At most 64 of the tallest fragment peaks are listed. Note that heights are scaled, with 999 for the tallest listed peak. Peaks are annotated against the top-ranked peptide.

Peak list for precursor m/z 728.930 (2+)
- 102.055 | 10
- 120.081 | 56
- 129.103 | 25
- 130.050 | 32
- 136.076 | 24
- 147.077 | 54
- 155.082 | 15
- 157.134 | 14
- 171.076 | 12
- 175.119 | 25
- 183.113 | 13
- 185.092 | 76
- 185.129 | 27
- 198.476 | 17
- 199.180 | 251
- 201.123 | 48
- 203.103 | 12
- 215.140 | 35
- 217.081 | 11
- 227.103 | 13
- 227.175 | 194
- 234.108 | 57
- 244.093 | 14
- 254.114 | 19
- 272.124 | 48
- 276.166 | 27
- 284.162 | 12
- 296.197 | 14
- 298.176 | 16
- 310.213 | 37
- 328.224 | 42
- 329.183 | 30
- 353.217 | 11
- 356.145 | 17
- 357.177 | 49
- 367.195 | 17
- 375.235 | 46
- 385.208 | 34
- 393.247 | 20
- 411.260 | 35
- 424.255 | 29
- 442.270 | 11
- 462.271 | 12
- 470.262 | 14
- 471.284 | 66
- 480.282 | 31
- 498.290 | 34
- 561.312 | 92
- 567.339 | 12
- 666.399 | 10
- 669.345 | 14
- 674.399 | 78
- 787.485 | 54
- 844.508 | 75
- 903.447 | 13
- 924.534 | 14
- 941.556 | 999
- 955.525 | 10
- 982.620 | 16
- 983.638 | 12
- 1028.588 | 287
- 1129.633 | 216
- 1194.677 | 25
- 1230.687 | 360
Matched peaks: {"y1+": 175.119, "y2+": 276.166, "y3+": 375.235, "y4+": 561.312, "y5+": 674.399, "y6+": 787.485, "y7+": 844.508, "y8+": 941.556, "y8++": 471.284, "y9+": 1028.588, "y10+": 1129.633, "y11+": 1230.687, "b2+": 227.175, "b3+": 328.224, "y8-NH3+": 924.534, "y8-H2O++": 462.271, "b3-H2O+": 310.213, "b4-H2O+": 411.260, "b5-H2O+": 498.290, "a2+": 199.180, "int PG": 155.082, "int VT-H2O": 183.113, "int SP": 185.092, "int VT": 201.123, "int TT": 203.103, "int LT": 215.140, "int PGLLWV": 666.399}
Likeliest peptide: LLTTSPGLLWVTR, probability 0.99
PTMs: none
Calculated monoisotopic mass: 1455.8449 Da
Source protein: Polyketide synthase protein (SMACR_07685, A0A8S8ZY07)
Observed mass: 1455.845 Da
Residues whose order the peaks leave open: none

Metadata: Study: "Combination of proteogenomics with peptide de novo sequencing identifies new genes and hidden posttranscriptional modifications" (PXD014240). Sample organism: Sordaria macrospora. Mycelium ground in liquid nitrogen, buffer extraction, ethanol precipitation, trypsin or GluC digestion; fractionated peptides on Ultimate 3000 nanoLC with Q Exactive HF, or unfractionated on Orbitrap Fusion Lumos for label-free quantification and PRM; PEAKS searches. Sample details: strain: R19027 (wild type); genotype: wild type; genome: PRJNA391581; material: mycelium; time: 7 days; medium: BMM liquid medium; method: trypsin digestion, pH 8. The protease used was trypsin.